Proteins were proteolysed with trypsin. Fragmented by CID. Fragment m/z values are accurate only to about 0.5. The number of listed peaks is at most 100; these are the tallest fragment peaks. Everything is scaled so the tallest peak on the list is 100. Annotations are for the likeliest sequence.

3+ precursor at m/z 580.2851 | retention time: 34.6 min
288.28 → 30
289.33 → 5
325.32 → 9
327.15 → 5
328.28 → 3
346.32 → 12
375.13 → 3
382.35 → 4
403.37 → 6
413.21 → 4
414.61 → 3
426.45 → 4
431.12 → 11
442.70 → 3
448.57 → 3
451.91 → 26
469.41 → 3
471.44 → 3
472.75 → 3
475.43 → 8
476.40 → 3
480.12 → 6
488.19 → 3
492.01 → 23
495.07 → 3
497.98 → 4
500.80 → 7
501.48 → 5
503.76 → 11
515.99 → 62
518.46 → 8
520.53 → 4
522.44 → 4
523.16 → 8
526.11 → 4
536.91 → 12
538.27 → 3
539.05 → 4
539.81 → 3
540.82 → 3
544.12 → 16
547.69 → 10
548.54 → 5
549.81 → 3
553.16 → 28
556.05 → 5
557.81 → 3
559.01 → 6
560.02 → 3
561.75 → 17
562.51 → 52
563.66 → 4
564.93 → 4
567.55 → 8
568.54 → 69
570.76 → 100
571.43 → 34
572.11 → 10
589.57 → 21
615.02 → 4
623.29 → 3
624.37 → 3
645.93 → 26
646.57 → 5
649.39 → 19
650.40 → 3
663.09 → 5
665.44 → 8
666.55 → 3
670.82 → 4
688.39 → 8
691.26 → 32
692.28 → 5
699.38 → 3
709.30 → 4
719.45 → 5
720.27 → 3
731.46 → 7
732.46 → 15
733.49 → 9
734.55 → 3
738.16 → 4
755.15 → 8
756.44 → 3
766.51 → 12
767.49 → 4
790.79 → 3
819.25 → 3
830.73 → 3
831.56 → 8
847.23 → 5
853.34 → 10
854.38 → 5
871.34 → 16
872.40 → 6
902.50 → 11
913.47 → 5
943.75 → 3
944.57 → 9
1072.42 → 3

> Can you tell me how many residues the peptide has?
16 residues long.

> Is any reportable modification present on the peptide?
Yes, namely oxidation on M4.

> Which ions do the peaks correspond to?
ion	m/z
y3	346.32
y4	475.43
y6	649.39
y6 2+	325.32
y9	902.50
y9 2+	451.91
y10 2+	515.99
y12 2+	645.93
y13 2+	719.45
y14 2+	755.15
y14 3+	503.76
y7-NH3	731.46
b10-H2O 2+	536.91
y5 or b5	562.51
y11 2+ or b11 2+	589.57
y4 iso1	476.40
y6 iso1	650.40

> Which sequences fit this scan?
ETAM(ox)LFKPGVSSEGNR - firm, 99%

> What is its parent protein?
Aminopeptidase N (A0A8W8MFB7), residues 3082 to 3097; it is shared, with other genes numbering 1.